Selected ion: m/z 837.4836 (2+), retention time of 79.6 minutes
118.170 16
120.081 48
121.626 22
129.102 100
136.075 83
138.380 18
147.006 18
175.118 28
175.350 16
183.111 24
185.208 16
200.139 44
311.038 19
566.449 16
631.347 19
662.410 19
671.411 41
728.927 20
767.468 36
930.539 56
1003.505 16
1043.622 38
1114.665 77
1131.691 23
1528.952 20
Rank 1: RVVDLIAYIAKVDAQ
Probability correct: 90%
Chemical formula: C76H128N20O22
Theoretical neutral mass: 1672.9512 Da
Matched intensity: 52%
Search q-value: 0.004
Protein: Glyceraldehyde-3-phosphate dehydrogenase (ASPBRDRAFT_196232, A0A1L9UKG1)
Protein positions: 322-336
Neutral mass: 1672.953 Da
Order not shown by the fragments: R1-A7, K11-V12, A14-Q15
Peak assignments: 136.075 [imm Y] | 1114.665 [b10+] | 930.539 [b8+] | 200.139 [int AK] | 671.411 [b12++] | 1043.622 [b9+] | 767.468 [b7+] | 728.927 [b13++] | 631.347 [y6+] | 662.410 [b12-H2O++]

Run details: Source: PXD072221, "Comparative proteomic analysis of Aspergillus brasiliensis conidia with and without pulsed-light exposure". This sample is of Aspergillus brasiliensis CBS 101740 origin. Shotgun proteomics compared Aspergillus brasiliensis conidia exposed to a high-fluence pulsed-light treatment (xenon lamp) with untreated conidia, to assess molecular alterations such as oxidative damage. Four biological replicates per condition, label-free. Sample conditions: strain: CBS 101740; material: conidia; treatment: pulsed light; dose: 1.24 J/cm2. Digestion: trypsin. These spectra were measured on Q Exactive HF.